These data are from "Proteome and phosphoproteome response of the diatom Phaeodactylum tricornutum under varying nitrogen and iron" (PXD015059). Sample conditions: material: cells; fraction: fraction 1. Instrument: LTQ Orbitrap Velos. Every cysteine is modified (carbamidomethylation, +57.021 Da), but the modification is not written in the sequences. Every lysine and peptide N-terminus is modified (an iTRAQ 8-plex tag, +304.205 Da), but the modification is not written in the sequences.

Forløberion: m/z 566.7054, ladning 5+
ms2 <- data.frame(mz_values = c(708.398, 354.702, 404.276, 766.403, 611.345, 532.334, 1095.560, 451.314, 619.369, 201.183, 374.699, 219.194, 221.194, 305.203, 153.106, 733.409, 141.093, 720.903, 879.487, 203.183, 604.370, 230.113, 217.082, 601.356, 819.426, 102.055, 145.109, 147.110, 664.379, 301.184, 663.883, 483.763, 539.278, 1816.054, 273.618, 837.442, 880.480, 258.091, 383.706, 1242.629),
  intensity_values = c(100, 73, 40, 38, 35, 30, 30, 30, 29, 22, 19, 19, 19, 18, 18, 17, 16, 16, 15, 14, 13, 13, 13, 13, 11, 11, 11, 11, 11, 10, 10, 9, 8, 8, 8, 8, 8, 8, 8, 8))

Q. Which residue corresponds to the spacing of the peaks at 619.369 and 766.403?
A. The peaks are 147.034 apart, matching methionine (M) with oxidation with residue mass 147.035.

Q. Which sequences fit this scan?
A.
1. VQSM[Oxidation]LSEFFNGKEPCK | almost certain

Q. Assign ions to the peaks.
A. 708.398 is y3, 354.702 is y3++, 404.276 is b1, 766.403 is b4, 611.345 is y2, 532.334 is b2, 1095.560 is b7, 451.314 is y1, 619.369 is b3, 733.409 is internal NGKE, 720.903 is y7++, 879.487 is b5, 604.370 is internal NGK, 217.082 is internal SE, 601.356 is b3-H2O, 819.426 is y4-H2O, 102.055 is imm(E), 664.379 is y6++ isotope, 663.883 is y6++, 837.442 is y4, 880.480 is b5 isotope, 258.091 is internal PC, 1242.629 is b8

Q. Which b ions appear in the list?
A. b1, b2, b3, b4, b5, b7 and b8.

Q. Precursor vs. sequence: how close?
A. -2.2 ppm, based on a calculated m/z of 566.7067.